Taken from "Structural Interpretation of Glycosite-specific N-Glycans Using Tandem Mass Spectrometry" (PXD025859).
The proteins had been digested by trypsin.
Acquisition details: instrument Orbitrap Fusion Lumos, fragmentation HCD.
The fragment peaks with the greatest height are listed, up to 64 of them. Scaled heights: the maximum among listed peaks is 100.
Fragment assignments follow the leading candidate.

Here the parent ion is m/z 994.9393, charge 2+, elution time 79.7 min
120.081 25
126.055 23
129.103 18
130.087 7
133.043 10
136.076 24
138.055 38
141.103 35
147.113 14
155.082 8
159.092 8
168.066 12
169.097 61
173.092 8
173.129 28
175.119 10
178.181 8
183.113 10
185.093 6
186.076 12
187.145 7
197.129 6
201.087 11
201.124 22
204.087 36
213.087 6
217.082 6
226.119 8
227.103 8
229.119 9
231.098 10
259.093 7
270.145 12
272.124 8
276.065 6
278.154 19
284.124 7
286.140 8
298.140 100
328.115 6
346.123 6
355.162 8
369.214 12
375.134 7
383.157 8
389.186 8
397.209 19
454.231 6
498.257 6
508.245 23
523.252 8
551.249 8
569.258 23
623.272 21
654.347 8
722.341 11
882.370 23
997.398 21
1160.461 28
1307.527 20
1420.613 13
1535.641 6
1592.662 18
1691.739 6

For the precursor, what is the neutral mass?
1987.864 Da = 2 × (m/z − 1.00728).

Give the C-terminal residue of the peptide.
K (lysine).

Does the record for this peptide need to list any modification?
Yes, namely carbamidomethylation on C11.

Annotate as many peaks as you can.
- 147.11: y1
- 278.15: y2
- 508.25: y4
- 623.27: y5
- 722.34: y6
- 882.37: y7
- 997.40: y8
- 1160.46: y9
- 1307.53: y10
- 1420.61: y11
- 1535.64: y12
- 1592.66: y13
- 1691.74: y14
- 169.10: b2
- 298.14: b3
- 397.21: b4
- 454.23: b5
- 569.26: b6
- 129.10: y1-H2O
- 130.09: y1-NH3
- 389.19: y3-H2O
- 551.25: b6-H2O
- 141.10: a2
- 270.15: a3
- 369.21: a4
- 173.09: int. AE-CO
- 201.09: int. AE
- 201.12: int. EV-CO
- 213.09: int. TE-H2O
- 217.08: int. DT
- 229.12: int. EV
- 231.10: int. TE
- 272.12: int. VGD
- 276.07: int. DC[Carbamidomethyl]
- 286.14: int. EVG
- 328.12: int. DTE-H2O
- 346.12: int. DTE
- 375.13: int. DC[Carbamidomethyl]V
- 120.08: immonium F
- 133.04: immonium C(cam)
- 136.08: immonium Y

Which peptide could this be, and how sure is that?
1) PAEVGDLFYDC[Carbamidomethyl]VDTEMK, confident